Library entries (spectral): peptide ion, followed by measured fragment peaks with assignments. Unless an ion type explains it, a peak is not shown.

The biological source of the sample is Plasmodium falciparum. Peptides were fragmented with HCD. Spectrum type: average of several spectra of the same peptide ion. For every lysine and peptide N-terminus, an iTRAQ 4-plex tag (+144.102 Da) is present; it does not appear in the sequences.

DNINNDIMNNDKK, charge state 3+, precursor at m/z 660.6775
145.109 : 444 <tag ion>
260.138 : 192 <b1>
282.212 : 285 <y2^2>
291.217 : 1000 <y1>
344.123 : 100 <internal NND>
374.182 : 290 <b2>
388.235 : 80 <y4-17^2>
459.273 : 156 <a3>
487.268 : 173 <b3>
519.292 : 70 <y6^2>
563.417 : 305 <y2>
715.356 : 59 <b5>
813.356 : 69 <b6-17>
830.383 : 176 <b6>
906.536 : 67 <y5>
1037.580 : 68 <y6>
Match confidence: confident, 99%

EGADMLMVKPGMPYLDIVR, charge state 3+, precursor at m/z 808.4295
136.076 : 169 <Imm-Y>
145.108 : 363 <tag ion>
175.118 : 295 <y1>
246.158 : 122 <a1>
274.154 : 133 <b1>
387.271 : 351 <y3>
517.238 : 518 <b4>
632.340 : 919 <b9^2>
648.279 : 271 <b5>
716.911 : 206 <y11^2>
761.362 : 388 <b6>
774.900 : 129 <b12^2>
875.501 : 366 <y7>
876.516 : 154 <y7 isotope>
892.400 : 234 <b7>
961.503 : 120 <b15^2>
962.011 : 220 <b15^2 isotope>
991.472 : 100 <b8>
1019.016 : 144 <b16^2>
1063.561 : 113 <y9>
1160.616 : 1000 <y10>
Match confidence: confident, 99%

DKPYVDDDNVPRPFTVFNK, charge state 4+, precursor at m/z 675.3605
136.075 : 240 <Imm-Y>
145.109 : 349 <tag ion>
260.136 : 213 <b1>
291.214 : 1000 <y1>
370.255 : 125 <internal KP>
388.230 : 196 <y2-17>
396.727 : 241 <b4^2>
405.257 : 360 <y2>
446.262 : 120 <b5^2>
503.775 : 470 <b6^2>
552.324 : 490 <y3>
561.287 : 398 <b7^2>
616.852 : 109 <y9-17^2>
618.801 : 355 <b8^2>
625.362 : 844 <y9^2>
651.391 : 106 <y4>
671.106 : 229 <p-17^4>
671.354 : 263 <p-17^4 isotope>
731.918 : 243 <y11^2>
789.431 : 221 <y12^2>
846.942 : 147 <y13^2>
847.446 : 170 <y13^2 isotope>
904.461 : 247 <y14^2>
953.987 : 95 <y15^2>
Match confidence: confident, 99%

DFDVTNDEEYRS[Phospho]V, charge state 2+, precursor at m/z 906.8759
136.076 : 94 <Imm-Y>
145.109 : 64 <tag ion>
187.109 : 32 <y2-98>
230.078 : 29 <internal ND>
245.078 : 29 <internal DE>
259.093 : 20 <internal EE>
260.137 : 501 <b1>
320.173 : 22 <internal YR>
331.126 : 20 <internal TND>
343.210 : 29 <y3-98>
374.121 : 21 <internal DEE>
379.212 : 58 <a2>
407.207 : 128 <b2>
504.224 : 27 <b3-18>
506.275 : 109 <y4-98>
522.234 : 1000 <b3>
578.259 : 21 <internal EEYR>
593.309 : 42 <a4>
604.252 : 28 <y4>
621.304 : 146 <b4>
635.319 : 48 <y5-98>
704.341 : 46 <b5-18>
722.353 : 25 <b5>
764.362 : 121 <y6-98>
764.842 : 24 <b11^2>
799.354 : 23 <b12-98^2>
836.394 : 20 <b6>
857.894 : 35 <p-98^2>
879.389 : 28 <y7-98>
951.423 : 50 <b7>
993.433 : 40 <y8-98>
1080.465 : 21 <b8>
1094.481 : 112 <y9-98>
1193.553 : 73 <y10-98>
1209.508 : 20 <b9>
1308.578 : 29 <y11-98>
1455.644 : 32 <y12-98>
Match confidence: confident, 99%

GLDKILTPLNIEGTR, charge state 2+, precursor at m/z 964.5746
145.109 : 782 <tag ion>
175.119 : 350 <y1>
315.216 : 140 <b2>
325.188 : 112 <internal PLN>
333.188 : 470 <y3>
430.243 : 676 <b3>
674.443 : 189 <a4>
677.423 : 155 <b10^2>
702.441 : 829 <b4>
749.958 : 813 <y12^2>
787.530 : 160 <a5>
815.526 : 628 <b5>
899.494 : 767 <y8>
928.615 : 349 <b6>
955.579 : 301 <p-18^2>
1000.543 : 464 <y9>
1011.645 : 255 <b7-18>
1029.661 : 136 <b7>
1113.628 : 1000 <y10>
1226.714 : 345 <y11>
1498.911 : 194 <y12>
Match confidence: confident, 99%